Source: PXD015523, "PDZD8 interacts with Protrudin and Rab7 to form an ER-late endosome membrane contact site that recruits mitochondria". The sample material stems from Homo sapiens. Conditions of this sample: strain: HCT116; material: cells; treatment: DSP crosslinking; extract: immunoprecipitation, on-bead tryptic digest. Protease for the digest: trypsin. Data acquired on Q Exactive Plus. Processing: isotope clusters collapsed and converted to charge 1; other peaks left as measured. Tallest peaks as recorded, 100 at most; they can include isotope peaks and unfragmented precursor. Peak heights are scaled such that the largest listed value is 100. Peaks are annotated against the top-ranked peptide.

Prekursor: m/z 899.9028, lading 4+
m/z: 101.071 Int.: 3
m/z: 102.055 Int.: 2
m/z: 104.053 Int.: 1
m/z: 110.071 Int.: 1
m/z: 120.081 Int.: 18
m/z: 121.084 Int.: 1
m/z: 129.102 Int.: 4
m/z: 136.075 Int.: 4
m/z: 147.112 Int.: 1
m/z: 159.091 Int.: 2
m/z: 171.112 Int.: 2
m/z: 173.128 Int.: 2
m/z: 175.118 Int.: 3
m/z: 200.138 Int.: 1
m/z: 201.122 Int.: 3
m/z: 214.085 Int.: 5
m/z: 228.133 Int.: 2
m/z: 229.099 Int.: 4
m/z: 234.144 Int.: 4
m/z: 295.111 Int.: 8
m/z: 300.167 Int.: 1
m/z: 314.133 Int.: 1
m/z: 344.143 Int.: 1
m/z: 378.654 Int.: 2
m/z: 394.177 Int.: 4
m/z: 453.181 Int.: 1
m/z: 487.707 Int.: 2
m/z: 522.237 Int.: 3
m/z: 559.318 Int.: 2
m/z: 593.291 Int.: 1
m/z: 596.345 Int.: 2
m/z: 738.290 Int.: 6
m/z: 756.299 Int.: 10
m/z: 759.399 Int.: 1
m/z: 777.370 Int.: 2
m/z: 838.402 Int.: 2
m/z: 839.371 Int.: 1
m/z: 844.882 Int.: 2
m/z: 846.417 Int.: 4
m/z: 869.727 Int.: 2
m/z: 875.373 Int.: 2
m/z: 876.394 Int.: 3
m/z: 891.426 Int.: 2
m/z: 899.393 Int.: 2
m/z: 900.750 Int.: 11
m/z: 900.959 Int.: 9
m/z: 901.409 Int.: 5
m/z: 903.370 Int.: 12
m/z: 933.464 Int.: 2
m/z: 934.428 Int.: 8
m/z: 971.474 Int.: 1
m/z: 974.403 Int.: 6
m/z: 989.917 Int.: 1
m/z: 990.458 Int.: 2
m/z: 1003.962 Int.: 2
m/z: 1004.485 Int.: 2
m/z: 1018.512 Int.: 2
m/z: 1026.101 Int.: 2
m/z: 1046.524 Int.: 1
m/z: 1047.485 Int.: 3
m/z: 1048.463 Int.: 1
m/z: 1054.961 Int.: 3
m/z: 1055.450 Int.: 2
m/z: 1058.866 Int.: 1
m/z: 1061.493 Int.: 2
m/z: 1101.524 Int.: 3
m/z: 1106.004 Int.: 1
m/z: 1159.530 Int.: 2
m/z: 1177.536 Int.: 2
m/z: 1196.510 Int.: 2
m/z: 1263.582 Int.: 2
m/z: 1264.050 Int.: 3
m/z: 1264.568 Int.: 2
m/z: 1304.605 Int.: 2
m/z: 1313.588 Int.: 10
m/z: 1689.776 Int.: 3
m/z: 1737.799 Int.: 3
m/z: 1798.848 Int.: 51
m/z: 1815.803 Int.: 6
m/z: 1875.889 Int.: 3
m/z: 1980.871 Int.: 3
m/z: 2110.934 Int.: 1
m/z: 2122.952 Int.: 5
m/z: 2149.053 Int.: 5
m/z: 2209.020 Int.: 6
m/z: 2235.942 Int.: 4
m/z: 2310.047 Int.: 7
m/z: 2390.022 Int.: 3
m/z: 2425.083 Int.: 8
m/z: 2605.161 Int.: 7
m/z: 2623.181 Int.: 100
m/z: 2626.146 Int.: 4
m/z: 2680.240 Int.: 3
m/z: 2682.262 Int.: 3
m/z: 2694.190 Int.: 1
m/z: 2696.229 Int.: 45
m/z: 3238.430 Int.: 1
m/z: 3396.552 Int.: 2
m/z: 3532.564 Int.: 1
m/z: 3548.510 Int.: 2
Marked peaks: 101.071 [imm Q], 102.055 [imm E], 104.053 [imm M], 120.081 [imm F], 121.084 [imm F iso1], 129.102 [y1-H2O], 147.112 [y1], 159.091 [imm W], 171.112 [int. AV], 200.138 [int. AK], 228.133 [int. VQ], 234.144 [y2], 295.111 [b2], 314.133 [int. PTD], 394.177 [b3], 453.181 [int. SM[Oxidation]FA], 522.237 [b4], 593.291 [y5], 738.290 [b6-H2O], 756.299 [b6], 838.402 [y14++], 839.371 [b7-CH4SO], 875.373 [a7], 903.370 [b7], 934.428 [y8], 974.403 [b8], 1003.962 [y17++], 1061.493 [y18++], 1101.524 [y29+++], 1263.582 [y22++], 1875.889 [y16], 2209.020 [y19], 2310.047 [y20], 2425.083 [y21], 2605.161 [y23-H2O], 2623.181 [y23], 2694.190 [y24], 2696.229 [b24-CH4SO]
Rank 1: FM[Oxidation]VQSM[Oxidation]FAPTDTSDMEAVWKEAKPEDLMDSK
Posterior probability: 99%
Also possible: n/a
PTMs: oxidation on M2 and oxidation on M6 | Calculated monoisotopic mass: 3595.5867 Da | Precursor error: -1.3 ppm | Protein match: Vesicle-associated membrane protein-associated protein B/C (VAPB, O95292) | Position in protein: 88-118 | Species: Homo sapiens